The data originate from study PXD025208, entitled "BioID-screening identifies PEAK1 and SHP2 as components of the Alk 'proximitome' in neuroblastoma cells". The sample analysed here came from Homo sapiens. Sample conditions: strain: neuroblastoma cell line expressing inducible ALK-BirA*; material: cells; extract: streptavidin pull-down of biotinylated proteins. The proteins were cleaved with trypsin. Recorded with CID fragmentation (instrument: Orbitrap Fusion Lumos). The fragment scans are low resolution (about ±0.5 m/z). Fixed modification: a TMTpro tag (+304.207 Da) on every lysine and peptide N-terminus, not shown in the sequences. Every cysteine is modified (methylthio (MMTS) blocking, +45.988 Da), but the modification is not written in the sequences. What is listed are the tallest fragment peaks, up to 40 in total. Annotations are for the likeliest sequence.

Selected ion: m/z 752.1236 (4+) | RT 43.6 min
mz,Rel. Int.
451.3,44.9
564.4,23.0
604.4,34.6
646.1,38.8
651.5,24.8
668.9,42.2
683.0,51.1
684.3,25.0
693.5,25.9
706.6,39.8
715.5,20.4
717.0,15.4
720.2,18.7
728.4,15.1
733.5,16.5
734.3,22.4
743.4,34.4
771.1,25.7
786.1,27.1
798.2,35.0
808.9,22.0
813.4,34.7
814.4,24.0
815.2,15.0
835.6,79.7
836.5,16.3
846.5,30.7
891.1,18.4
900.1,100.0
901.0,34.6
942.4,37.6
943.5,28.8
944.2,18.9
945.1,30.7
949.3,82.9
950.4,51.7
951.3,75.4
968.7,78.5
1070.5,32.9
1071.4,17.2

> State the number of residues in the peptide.
Length: 19 residues.

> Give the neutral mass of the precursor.
Neutral mass: 3004.465 Da; formula: (m/z − 1.00728) × 4.

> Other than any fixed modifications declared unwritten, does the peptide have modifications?
No, nothing to report.

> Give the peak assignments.
- 451.3: y1
- 564.4: y2
- 604.4: b7++
- 646.1: y13+++
- 651.5: y3
- 668.9: b8++
- 684.3: b3
- 693.5: b14+++
- 706.6: y9++
- 733.5: b9++
- 771.1: y10++
- 798.2: b10++
- 813.4: b4
- 814.4: y4
- 835.6: y11++
- 891.1: y12-H2O++
- 900.1: y12++
- 942.4: b5
- 943.5: b5 isotope
- 968.7: y13++
- 1070.5: b6
- 1071.4: b6 isotope

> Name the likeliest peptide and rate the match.
YSEEEQHEEEERPTNYSIK, confident, 99%

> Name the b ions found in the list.
b3, b4, b5, b6, b7, b8, b9, b10 and b14.

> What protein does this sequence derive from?
Adenomatous polyposis coli protein (APC, P25054), residues 1147 to 1165.